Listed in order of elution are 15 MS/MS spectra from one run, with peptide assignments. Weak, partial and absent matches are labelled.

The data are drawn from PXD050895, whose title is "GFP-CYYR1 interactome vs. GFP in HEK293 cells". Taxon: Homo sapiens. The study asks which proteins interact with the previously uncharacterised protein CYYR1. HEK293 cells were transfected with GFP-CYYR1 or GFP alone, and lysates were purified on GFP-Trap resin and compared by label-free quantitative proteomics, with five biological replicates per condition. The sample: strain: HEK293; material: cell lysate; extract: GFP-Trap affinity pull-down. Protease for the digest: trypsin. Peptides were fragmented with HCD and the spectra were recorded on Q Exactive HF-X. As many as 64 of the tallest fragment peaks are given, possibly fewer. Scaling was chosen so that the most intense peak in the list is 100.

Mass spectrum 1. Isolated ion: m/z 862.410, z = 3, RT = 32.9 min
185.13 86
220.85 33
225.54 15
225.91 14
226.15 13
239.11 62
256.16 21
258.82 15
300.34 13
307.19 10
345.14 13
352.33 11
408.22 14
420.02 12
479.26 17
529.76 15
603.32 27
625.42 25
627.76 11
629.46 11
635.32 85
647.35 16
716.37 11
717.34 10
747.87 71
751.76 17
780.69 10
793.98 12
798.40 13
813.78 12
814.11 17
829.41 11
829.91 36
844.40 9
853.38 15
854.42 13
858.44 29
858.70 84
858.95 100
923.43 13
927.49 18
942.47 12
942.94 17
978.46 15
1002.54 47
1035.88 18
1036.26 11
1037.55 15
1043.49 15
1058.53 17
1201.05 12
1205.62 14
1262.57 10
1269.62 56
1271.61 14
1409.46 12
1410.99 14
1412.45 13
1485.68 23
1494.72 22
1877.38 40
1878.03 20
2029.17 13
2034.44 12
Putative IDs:
1. ALASGTEASSTDPGAPGGPGGAEGPM[+15.9949]AKK 90%
Taxon: Homo sapiens; Neutral mass: 2584.208 Da
Fragment ions: 185.13 b2+ | 256.16 b3+ | 529.76 y11++ | 603.32 y14-CH4SO++ | 635.32 y14++ | 647.35 y6+ | 747.87 y17++ | 942.94 y21++ | 978.46 y22++ | 1058.53 y11+ | 1201.05 y27++ | 1205.62 y14-CH4SO+ | 1269.62 y14+ | 1494.72 y17+

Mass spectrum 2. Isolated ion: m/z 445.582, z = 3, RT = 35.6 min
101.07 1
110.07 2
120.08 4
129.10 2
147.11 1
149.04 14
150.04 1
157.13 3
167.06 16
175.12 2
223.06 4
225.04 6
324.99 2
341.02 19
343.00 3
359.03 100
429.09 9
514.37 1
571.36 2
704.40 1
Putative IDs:
1. VHSVGHFPVSIR 60%
Neutral mass: 1333.724 Da
Fragment ions: 110.07 Imm-H | 120.08 Imm-F | 175.12 y1+ | 571.36 y5+

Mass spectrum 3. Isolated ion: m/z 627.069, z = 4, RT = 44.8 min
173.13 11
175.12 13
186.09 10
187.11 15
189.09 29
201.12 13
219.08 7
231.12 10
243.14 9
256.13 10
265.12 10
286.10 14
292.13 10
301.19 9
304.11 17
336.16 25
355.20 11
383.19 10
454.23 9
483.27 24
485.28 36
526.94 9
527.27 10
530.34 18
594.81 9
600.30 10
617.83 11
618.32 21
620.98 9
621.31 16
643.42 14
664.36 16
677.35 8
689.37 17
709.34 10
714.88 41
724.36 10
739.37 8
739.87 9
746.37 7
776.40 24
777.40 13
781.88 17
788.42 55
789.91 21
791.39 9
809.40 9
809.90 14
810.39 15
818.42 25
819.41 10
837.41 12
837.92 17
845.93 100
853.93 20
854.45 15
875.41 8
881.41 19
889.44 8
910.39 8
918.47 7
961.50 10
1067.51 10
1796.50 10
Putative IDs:
1. EGTLAQQAAGPQGEEALEKHVVDK 90%
Taxon: Homo sapiens; Neutral mass: 2504.247 Da
Fragment ions: 383.19 b4-H2O+ | 454.23 b5-H2O+ | 526.94 y14+++ | 527.27 y14+++ M+1 | 594.81 y23++++ | 600.30 b6+ | 677.35 y12++ | 789.91 y14++ | 809.90 y15-NH3++ | 818.42 y15++ | 853.93 y16++ | 889.44 y17++

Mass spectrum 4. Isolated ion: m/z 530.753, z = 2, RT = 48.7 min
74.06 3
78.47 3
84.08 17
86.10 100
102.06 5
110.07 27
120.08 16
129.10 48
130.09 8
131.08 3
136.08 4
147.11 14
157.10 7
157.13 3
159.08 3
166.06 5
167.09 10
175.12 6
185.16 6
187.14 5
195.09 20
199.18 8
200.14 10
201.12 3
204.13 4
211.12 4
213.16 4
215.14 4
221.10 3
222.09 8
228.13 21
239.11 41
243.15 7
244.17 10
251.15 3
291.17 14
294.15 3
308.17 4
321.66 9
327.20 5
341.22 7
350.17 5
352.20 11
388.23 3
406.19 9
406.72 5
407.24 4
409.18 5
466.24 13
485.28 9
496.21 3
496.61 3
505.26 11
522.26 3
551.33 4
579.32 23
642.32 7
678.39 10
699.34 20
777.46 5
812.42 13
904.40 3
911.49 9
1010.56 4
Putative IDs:
1. GVDCDIDVPK 90%
Taxon: Homo sapiens; Neutral mass: 1059.491 Da
Fragment ions: 84.08 Imm-K-NH3 | 86.10 Imm-L/I | 129.10 a2+ | 130.09 y1-NH3+ | 147.11 y1+ | 157.10 b2+ | 244.17 y2+ | 904.40 y8+

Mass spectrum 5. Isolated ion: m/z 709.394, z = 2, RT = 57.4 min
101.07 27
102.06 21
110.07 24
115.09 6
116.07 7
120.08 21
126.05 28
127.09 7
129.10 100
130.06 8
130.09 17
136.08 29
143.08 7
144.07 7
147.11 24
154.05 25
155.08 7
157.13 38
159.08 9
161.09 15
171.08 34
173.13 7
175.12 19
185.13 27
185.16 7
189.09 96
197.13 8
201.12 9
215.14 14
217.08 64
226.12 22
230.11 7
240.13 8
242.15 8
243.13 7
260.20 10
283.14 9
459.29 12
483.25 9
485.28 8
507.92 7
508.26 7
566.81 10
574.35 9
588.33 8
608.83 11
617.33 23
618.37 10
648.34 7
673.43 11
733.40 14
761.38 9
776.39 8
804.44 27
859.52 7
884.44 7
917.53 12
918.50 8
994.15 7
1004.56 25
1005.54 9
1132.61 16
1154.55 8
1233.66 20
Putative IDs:
1. AITGASLADIMAKR 99%
Taxon: Homo sapiens; Neutral mass: 1416.773 Da
Fragment ions: 157.13 a2+ | 175.12 y1+ | 185.13 b2+ | 230.11 internal TGA | 483.25 b6-H2O+ | 566.81 y11++ | 617.33 y12++ | 618.37 y5+ | 733.40 y6+ | 804.44 y7+ | 917.53 y8+ | 1004.56 y9+ | 1132.61 y11+ | 1233.66 y12+

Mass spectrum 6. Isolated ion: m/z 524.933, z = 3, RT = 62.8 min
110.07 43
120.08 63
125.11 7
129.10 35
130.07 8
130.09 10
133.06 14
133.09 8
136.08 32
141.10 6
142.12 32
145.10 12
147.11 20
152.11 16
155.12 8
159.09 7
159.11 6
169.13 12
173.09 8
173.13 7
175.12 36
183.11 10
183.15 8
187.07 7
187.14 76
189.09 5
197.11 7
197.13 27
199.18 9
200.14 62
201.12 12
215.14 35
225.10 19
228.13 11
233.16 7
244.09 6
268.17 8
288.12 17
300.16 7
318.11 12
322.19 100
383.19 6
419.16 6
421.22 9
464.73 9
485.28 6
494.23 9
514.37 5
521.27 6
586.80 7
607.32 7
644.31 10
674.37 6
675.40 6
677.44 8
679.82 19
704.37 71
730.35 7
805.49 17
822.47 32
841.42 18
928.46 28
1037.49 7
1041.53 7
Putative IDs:
1. LTADMISHPLGDFR 99%
Taxon: Homo sapiens; Neutral mass: 1571.777 Da
Fragment ions: 110.07 Imm-H | 120.08 Imm-F | 145.10 internal TA-CO | 173.09 internal TA | 173.13 internal IS-CO | 175.12 y1+ | 183.11 internal IS-H2O | 187.07 internal AD | 187.14 a2+ | 197.13 b2-H2O+ | 201.12 internal IS | 215.14 b2+ | 225.10 internal SH | 268.17 b3-H2O+ | 288.12 internal TAD | 318.11 internal ADM | 322.19 y2+ | 383.19 b4-H2O+ | 419.16 internal TADM | 421.22 y7++ | 464.73 y8++ | 494.23 y4+ | 521.27 y9++ | 586.80 y10++ | 607.32 y5+ | 644.31 y11++ | 679.82 y12++ | 704.37 y6+ | 730.35 y13++ | 841.42 y7+ | 928.46 y8+

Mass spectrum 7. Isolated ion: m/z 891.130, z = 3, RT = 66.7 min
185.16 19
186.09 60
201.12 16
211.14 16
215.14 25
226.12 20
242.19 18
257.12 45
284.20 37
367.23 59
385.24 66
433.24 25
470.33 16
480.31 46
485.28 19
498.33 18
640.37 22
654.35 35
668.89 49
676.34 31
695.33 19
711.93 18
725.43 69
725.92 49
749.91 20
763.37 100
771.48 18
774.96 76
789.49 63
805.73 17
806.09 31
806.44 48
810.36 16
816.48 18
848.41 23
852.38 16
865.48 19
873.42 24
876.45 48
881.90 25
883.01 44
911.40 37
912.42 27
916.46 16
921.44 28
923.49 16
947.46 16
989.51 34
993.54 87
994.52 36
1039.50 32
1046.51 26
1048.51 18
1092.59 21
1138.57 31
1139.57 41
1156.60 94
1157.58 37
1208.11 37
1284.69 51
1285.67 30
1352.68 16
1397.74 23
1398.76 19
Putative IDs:
1. NAAPILHLSGMDVTIVKTDYEGQAK 90%
Taxon: Homo sapiens; Neutral mass: 2670.368 Da
Fragment ions: 186.09 b2+ | 201.12 y2-NH3+ | 257.12 b3+ | 695.33 y6+ | 810.36 y7+ | 911.40 y8+ | 921.44 y17++ | 1039.50 y9+ | 1046.51 y19++ | 1138.57 y10+ | 1139.57 y10+ M+1 | 1208.11 y22++ | 1352.68 y12+

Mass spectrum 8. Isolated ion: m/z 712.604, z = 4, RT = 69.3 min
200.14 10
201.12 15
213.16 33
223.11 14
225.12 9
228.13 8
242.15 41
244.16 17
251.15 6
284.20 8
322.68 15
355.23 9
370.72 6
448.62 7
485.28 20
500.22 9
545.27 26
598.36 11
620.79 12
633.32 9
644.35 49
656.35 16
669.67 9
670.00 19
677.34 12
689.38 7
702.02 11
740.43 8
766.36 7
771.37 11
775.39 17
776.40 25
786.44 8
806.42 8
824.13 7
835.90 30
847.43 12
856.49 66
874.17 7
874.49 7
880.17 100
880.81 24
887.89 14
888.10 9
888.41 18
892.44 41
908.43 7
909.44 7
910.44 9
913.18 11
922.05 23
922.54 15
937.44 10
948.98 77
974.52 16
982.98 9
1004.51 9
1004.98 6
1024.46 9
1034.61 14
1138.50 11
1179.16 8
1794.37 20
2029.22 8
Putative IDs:
1. NAEFDRHEIQIYEEVAKMPPFQR 90%
Taxon: Homo sapiens; Neutral mass: 2846.387 Da
Fragment ions: 322.68 y5++ | 500.22 b8++ | 620.79 b10++ | 644.35 y5+ | 677.34 b11++ | 775.39 y6+ | 887.89 b14++ | 888.10 y21+++ | 937.44 b15++ | 974.52 y8+

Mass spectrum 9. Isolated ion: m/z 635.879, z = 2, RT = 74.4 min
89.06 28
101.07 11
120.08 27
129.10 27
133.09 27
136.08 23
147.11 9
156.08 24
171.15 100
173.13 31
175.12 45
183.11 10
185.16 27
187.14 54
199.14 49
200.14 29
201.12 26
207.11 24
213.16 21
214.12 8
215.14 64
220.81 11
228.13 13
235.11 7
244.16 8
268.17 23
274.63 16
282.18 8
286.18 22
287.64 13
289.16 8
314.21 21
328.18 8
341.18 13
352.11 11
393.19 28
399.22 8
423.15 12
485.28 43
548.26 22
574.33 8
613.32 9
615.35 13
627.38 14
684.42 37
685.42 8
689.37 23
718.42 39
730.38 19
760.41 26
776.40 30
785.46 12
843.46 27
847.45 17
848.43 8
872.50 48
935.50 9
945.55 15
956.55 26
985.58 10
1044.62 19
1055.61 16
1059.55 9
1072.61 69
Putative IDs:
1. VVSLSTPIIWR 99%
Taxon: Homo sapiens; Neutral mass: 1269.743 Da
Fragment ions: 171.15 a2+ | 175.12 y1+ | 199.14 b2+ | 268.17 b3-H2O+ | 286.18 b3+ | 399.22 internal LSTP | 684.42 y5+ | 785.46 y6+ | 872.50 y7+ | 985.58 y8+ | 1072.61 y9+

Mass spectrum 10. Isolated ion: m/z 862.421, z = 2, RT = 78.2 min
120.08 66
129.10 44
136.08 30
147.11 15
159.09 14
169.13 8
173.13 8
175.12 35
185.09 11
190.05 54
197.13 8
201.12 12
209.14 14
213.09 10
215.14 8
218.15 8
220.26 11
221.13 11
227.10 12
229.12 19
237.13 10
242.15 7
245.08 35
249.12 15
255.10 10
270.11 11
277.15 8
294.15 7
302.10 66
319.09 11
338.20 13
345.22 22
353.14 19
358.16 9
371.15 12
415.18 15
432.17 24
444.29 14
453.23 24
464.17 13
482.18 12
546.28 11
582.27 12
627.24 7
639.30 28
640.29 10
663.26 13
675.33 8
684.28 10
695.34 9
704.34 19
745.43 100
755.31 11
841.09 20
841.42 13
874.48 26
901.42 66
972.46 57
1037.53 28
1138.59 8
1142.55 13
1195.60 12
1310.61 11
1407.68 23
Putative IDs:
1. [-17.0265]-QLIDEGIAPEEGGVDAK 99%
Taxon: Homo sapiens; Neutral mass: 1722.827 Da
Fragment ions: 129.10 y1-H2O+ | 147.11 y1+ | 197.13 a2+ | 201.12 y2-NH3+ | 218.15 y2+ | 242.15 internal GIA | 302.10 internal DEG | 338.20 b3+ | 358.16 internal IDE | 415.18 internal IDEG | 453.23 b4+ | 546.28 y6+ | 582.27 b5+ | 639.30 b6+ | 675.33 y7+ | 901.42 y9+ | 972.46 y10+ | 1142.55 y12+

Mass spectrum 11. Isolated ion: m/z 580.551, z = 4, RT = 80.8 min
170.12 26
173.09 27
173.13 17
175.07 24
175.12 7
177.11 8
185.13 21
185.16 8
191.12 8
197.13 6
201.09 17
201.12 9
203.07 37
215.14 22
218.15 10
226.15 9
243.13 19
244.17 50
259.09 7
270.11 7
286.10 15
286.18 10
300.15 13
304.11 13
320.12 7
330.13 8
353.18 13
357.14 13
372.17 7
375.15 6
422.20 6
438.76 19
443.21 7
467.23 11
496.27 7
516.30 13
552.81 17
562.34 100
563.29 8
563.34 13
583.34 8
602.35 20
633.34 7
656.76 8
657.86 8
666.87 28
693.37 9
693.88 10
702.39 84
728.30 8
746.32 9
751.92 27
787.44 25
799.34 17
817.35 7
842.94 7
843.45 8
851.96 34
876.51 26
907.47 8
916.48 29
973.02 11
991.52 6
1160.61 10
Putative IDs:
1. SDTALEEAVAEVLDHRPIEPK 99%
Taxon: Homo sapiens; Neutral mass: 2318.175 Da
Fragment ions: 173.09 internal TA | 175.07 a2+ | 185.13 internal AL | 201.09 internal EA | 203.07 b2+ | 215.14 internal LE-CO | 226.15 y2-H2O+ | 243.13 internal LE | 244.17 y2+ | 259.09 internal EE | 286.10 b3-H2O+ | 286.18 internal TAL | 300.15 internal EAV | 304.11 b3+ | 330.13 internal EEA | 357.14 b4-H2O+ | 372.17 internal LEE | 375.15 b4+ | 438.76 y7++ | 443.21 internal ALEE | 496.27 y8++ | 552.81 y9++ | 583.34 y5+ | 602.35 y10++ | 657.86 y11-H2O++ | 666.87 y11++ | 693.37 y12-H2O++ | 693.88 y12-NH3++ | 702.39 y12++ | 728.30 b7-H2O+ | 746.32 b7+ | 751.92 y13++ | 787.44 y14++ | 799.34 b8-H2O+ | 817.35 b8+ | 843.45 y15-NH3++ | 851.96 y15++ | 876.51 y7+ | 907.47 y16-H2O++ | 916.48 y16++ | 973.02 y17++

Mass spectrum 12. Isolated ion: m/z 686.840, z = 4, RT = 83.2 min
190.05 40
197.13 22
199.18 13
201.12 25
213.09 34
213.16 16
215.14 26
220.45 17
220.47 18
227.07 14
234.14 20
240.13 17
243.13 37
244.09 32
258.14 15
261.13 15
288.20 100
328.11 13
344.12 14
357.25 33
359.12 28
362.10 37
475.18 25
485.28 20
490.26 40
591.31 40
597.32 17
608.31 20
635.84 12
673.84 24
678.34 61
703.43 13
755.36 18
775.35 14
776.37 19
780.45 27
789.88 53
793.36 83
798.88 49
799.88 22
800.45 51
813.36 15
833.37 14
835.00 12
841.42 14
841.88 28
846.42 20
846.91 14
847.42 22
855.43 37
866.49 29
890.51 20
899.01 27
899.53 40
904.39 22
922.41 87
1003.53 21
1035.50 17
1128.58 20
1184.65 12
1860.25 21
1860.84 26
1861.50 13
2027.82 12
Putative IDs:
1. KEIEKFLDPDMYSLLEDSTSDLR 99%
Taxon: Homo sapiens; Neutral mass: 2743.331 Da
Fragment ions: 201.12 internal SL | 213.09 internal DP | 215.14 internal EI-CO | 240.13 b2-H2O+ | 243.13 internal EI | 258.14 b2+ | 288.20 y2+ | 328.11 internal DPD | 344.12 internal PDM | 490.26 y4+ | 591.31 y5+ | 608.31 b10++ | 673.84 b11++ | 678.34 y6+ | 755.36 b12++ | 775.35 y7-H2O+ | 789.88 b13-H2O++ | 793.36 y7+ | 798.88 b13++ | 846.42 b14-H2O++ | 846.91 b14-NH3++ | 855.43 b14++ | 904.39 y8-H2O+ | 922.41 y8+ | 1003.53 b8+ | 1035.50 y9+

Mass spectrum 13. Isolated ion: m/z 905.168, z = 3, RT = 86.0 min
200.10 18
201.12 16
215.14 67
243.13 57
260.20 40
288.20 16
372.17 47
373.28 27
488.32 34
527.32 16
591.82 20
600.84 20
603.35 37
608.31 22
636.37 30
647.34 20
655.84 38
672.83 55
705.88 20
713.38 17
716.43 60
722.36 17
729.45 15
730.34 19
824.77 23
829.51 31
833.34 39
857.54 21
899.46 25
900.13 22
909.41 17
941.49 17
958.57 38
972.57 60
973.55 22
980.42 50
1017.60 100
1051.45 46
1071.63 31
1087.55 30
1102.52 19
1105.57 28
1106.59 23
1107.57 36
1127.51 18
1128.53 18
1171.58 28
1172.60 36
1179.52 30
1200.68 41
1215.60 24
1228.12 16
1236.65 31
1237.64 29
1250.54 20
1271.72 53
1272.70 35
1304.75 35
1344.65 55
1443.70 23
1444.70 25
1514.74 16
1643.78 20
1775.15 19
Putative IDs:
1. LGDKIHGFTVNQVTSVPELFLTAVK 60%
Neutral mass: 2712.482 Da
Fragment ions: 201.12 y4-NH3++ | 527.32 b5+ | 591.82 b11++ | 647.34 b12-NH3++ | 655.84 b12++ | 1017.60 y9+ | 1304.75 y12+
Probable second peptide in the scan: LEEMVTRLDQEVAEVDKNIELLK [z=3] - 243.13 b2+ | 260.20 y2+ | 372.17 b3+ | 373.28 y3+ | 729.45 y6+ | 972.57 y8+ | 1087.55 b9+ | 1200.68 y10+ | 1215.60 b10+ | 1271.72 y11+ | 1344.65 b11+ | 1514.74 b13+

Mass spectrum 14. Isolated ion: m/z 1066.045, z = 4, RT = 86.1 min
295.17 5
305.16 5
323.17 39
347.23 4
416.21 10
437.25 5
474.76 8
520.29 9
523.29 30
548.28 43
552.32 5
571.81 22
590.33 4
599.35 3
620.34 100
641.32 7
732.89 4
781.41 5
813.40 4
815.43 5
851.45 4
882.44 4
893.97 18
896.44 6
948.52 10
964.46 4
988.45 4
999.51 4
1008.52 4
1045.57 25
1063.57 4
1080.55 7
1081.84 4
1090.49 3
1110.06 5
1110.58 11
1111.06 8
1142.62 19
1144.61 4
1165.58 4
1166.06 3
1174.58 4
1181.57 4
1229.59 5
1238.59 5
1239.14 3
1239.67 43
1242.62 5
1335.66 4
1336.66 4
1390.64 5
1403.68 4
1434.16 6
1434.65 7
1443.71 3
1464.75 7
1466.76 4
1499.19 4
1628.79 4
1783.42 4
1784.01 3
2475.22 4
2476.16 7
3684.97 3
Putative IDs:
1. ETSAGFQNGLNYIAIDVREEPGLPPQPQPPPPPLPQPGDK 90%
Taxon: Homo sapiens; Neutral mass: 4260.151 Da
Fragment ions: 323.17 internal PPQ | 416.21 y4+ | 474.76 y9++ | 523.29 y10++ | 548.28 internal PPQPQ | 571.81 y11++ | 590.33 internal PGLPPQ | 599.35 internal PPPPPL | 620.34 y12++ | 641.32 y6+ | 732.89 y14++ | 851.45 y8+ | 893.97 y17++ | 948.52 y9+ | 988.45 b10-NH3+ | 1008.52 y38++++ | 1045.57 y10+ | 1142.62 y11+ | 1181.57 b22++ | 1229.59 b23-NH3++ | 1239.67 y12+ | 2475.22 b23+

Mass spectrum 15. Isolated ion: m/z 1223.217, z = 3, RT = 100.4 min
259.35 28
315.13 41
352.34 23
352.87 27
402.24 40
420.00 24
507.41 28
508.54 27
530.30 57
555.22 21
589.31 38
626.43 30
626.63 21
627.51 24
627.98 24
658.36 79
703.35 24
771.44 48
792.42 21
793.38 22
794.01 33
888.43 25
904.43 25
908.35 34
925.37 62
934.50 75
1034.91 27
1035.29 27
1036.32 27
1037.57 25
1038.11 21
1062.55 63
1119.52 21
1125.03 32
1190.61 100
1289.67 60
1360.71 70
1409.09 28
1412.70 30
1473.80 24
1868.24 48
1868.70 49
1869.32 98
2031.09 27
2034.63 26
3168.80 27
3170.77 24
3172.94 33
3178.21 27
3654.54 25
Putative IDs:
1. AQDFYNWPDESFDEM[+15.9949]DSTLAVQQYIQQNIR 90%
Taxon: Homo sapiens; Neutral mass: 3666.629 Da
Fragment ions: 315.13 b3+ | 402.24 y3+ | 530.30 y4+ | 658.36 y5+ | 771.44 y6+ | 908.35 b7-NH3+ | 925.37 b7+ | 934.50 y7+ | 1062.55 y8+ | 1190.61 y9+ | 1289.67 y10+ | 1360.71 y11+ | 1473.80 y12+